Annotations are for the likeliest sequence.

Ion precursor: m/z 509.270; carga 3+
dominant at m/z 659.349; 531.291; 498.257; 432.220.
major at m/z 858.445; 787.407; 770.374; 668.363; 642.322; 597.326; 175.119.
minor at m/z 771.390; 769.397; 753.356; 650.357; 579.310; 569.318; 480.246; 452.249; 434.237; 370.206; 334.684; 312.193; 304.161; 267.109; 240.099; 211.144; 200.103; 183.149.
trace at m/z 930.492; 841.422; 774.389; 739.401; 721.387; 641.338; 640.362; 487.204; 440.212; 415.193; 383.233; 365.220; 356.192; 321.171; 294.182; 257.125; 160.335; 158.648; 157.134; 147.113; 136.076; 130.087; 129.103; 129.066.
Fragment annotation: 175.119 = y1+; 304.161 = y2+; 432.220 = y3+; 531.291 = y4+; 659.349 = y5+; 787.407 = y6+; 858.445 = y7+; 211.144 = b2+; 312.193 = b3+; 383.233 = b4+; 498.257 = b5+; 597.326 = b6+; 668.363 = b7+; 739.401 = b8+; 415.193 = y3-NH3+; 641.338 = y5-H2O+; 642.322 = y5-NH3+; 321.171 = y5-H2O++; 769.397 = y6-H2O+; 770.374 = y6-NH3+; 841.422 = y7-NH3+; 294.182 = b3-H2O+; 365.220 = b4-H2O+; 480.246 = b5-H2O+; 579.310 = b6-H2O+; 650.357 = b7-H2O+; 721.387 = b8-H2O+; 183.149 = a2+; 200.103 = internal-AQ; 257.125 = internal-QQ; 356.192 = internal-QQV
Ranked matches:
- PLTADVAAQQVQER 99%
Mods: none
Calculated monoisotopic mass: 1524.7896 Da
Bond coverage: 12 of 13
Neutral mass: 1524.788 Da

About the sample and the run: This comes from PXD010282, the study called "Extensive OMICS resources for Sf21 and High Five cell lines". Species listed for the study: Spodoptera frugiperda and Trichoplusia ni. Conditions of this sample: strain: High Five; material: cells; extract: tryptic peptides, high pH reversed-phase prefractionated; method: MaxQuant Andromeda peak list, HCD FTMS. Digestion of the proteins employed trypsin. Fragment m/z values are singly charged equivalents where a charge could be assigned, and as recorded otherwise.